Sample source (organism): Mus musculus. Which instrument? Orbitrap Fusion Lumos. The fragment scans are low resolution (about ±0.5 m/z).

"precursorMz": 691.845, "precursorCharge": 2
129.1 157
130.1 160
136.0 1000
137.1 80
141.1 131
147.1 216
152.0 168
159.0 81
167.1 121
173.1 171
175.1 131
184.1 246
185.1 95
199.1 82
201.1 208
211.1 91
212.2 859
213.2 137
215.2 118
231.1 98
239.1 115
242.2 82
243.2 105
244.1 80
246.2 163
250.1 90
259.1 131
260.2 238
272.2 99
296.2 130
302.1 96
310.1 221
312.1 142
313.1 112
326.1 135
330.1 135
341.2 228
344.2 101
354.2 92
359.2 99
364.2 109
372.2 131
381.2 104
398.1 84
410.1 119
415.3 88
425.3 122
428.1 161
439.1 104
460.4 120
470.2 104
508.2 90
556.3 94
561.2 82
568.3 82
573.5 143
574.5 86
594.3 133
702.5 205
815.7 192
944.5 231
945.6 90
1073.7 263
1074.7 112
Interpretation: S[+79.9663]AAEELELTVLK (very strong)
Formula: C57H100N13O24P
Calculated mass: 1381.6742 Da
Intensity explained: 42%
Cleavages seen: 10 of 11
Source protein: Alpha-catulin (Ctnnal1, O88327)
Protein's organism: Mus musculus
Peak identities: 147.1 is y1 +K, 260.2 is y2 +L, 359.2 is y3 +V, 460.4 is y4 +T, 573.5 is y5 +L, 702.5 is y6 +E, 815.7 is y7 +L, 944.5 is y8 +E, 1073.7 is y9 +E, 239.1 is b2 +S[+79.9663]A, 310.1 is b3 +A, 439.1 is b4 +E, 568.3 is b5 +E, 129.1 is y1-H2O, 242.2 is y2-H2O, 243.2 is y2-NH3, 141.1 is b2-H3PO4, 212.2 is b3-H3PO4, 341.2 is b4-H3PO4, 470.2 is b5-H3PO4, 211.1 is a2, 945.6 is y8 iso1, 1074.7 is y9 iso1